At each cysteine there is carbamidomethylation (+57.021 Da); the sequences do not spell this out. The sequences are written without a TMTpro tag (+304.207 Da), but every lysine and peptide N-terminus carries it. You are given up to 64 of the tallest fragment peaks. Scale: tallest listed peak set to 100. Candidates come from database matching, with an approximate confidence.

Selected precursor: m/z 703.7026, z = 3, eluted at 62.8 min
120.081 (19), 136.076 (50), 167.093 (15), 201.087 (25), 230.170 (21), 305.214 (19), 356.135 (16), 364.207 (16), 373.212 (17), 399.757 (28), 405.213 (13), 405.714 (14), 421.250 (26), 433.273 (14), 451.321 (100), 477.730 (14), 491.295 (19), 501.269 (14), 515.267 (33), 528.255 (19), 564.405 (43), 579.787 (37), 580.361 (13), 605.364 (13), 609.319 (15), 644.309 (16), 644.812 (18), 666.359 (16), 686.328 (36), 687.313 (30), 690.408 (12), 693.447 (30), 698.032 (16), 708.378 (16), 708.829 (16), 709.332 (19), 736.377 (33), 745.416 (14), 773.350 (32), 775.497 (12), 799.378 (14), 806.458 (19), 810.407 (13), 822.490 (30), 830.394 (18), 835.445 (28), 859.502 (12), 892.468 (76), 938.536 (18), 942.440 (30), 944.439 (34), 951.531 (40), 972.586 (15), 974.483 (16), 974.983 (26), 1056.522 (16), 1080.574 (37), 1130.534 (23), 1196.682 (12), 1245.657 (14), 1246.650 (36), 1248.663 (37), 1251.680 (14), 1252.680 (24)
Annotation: 305.214 is tag ion, 451.321 is y1, 491.295 is b1, 515.267 is b6^2+, 564.405 is y2, 579.787 is b7^2+, 609.319 is y7^2+, 644.309 is b8^2+, 644.812 is b8^2+ 13C, 693.447 is y3, 698.032 is parent-NH3^3+, 708.378 is a3, 708.829 is b9^2+, 709.332 is b9^2+ 13C, 736.377 is b3, 773.350 is b10^2+, 822.490 is y4, 835.445 is b4, 892.468 is b5, 951.531 is y5, 1080.574 is y6
Assignment: WMNVGHEEEELK
Certainty: 0.99
Molecular formula: C81[13C]14H147N19[15N]4O28S; Error: +0.1 ppm; Intensity explained: 44%; Bonds covered: 10 of 11; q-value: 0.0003; Species: Mus musculus; Observed mass: 2108.086 Da; Stretches of unproven order: M2-N3

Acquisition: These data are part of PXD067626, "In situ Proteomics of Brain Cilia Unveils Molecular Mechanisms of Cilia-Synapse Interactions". Source species: Mus musculus. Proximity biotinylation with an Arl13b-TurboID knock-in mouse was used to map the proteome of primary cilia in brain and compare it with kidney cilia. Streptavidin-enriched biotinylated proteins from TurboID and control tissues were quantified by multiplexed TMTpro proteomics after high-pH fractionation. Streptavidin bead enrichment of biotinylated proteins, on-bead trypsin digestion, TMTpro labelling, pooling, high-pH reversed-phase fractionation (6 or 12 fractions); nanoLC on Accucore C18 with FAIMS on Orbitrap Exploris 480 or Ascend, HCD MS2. Sample conditions: extract: streptavidin-enriched biotinylated proteins; fraction: fraction 5. Proteolysis: trypsin. Fragment ions were generated by HCD.